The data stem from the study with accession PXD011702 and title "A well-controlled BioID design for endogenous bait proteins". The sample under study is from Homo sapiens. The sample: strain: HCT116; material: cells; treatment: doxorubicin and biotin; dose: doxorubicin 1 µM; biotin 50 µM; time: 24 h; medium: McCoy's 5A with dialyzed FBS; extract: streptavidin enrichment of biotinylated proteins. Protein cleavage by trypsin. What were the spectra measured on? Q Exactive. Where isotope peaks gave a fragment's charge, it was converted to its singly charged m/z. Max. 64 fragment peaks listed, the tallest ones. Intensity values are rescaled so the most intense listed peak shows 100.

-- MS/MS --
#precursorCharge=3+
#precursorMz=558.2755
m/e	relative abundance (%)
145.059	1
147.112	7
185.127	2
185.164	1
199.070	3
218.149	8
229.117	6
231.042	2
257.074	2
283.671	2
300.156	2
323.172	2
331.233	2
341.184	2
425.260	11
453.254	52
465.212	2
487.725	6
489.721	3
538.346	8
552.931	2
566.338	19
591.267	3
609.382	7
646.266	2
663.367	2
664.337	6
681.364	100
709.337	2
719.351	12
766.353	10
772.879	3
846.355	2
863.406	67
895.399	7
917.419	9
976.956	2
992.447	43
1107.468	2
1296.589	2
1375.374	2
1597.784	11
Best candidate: RPGAALDPGC(+305.07)VLAK - very likely
Chemical formula: C69H117N21O23S2
Calculated monoisotopic mass: 1671.8073 Da
Error: -1.5 ppm
Share of listed intensity explained: 64%
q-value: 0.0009
From protein: Acetyl-CoA carboxylase 1 (ACACA, Q13085)
Ion assignments: {"147.112": "y1", "218.149": "y2", "331.233": "y3", "895.399": "y6", "992.447": "y7", "1107.468": "y8", "453.254": "b5", "566.338": "b6", "283.671": "b6^2", "681.364": "b7", "341.184": "b7^2", "664.337": "b7-NH3", "425.260": "a5", "538.346": "a6", "185.127": "int. AL", "229.117": "int. LD", "300.156": "int. ALD"}